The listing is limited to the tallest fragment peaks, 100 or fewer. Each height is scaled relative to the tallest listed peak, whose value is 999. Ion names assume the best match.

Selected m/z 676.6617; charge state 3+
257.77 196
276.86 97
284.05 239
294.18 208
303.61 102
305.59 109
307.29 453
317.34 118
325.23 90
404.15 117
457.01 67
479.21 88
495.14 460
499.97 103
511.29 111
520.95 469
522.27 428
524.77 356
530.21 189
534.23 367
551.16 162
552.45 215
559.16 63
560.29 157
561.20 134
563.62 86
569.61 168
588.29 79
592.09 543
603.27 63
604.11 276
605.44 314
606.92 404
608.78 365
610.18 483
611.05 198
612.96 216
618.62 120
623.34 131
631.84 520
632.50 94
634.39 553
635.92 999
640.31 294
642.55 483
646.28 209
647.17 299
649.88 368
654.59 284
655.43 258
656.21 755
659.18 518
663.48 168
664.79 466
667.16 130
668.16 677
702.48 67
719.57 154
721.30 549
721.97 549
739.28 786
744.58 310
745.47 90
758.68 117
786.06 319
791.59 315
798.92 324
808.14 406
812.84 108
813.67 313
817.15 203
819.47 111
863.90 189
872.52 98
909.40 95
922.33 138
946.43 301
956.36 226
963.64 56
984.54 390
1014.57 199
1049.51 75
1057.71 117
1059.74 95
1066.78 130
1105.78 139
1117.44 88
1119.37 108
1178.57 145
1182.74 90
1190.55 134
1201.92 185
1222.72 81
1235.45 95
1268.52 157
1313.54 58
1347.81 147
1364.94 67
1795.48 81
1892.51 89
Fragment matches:
404.15 y3 +TQR
551.16 y4 +F
1178.57 y10
791.59 y15++
284.05 b3 +VSP
963.64 b10
1235.45 b13 +NSA
618.62 b13++
739.28 b15++ +EI
812.84 b16++ +F
646.28 y5-H2O
530.21 b11-H2O++
1049.51 a11
863.90 b17++ or y16-H2O++
Peptide candidates:
1. VSPYDGSGSINSAEIFTQR [90%]
Error: +1.8 ppm; Explained intensity: 12%; Measured neutral mass: 2026.963 Da

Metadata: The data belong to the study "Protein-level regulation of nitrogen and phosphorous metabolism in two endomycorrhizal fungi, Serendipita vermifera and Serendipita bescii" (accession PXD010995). The sample derives from Serendipita vermifera MAFF 305830. Sample details: method: 2D LC-MS/MS, LTQ Orbitrap. Proteolysis was carried out with trypsin. Low-resolution MS/MS; allow 0.5 m/z on fragment masses.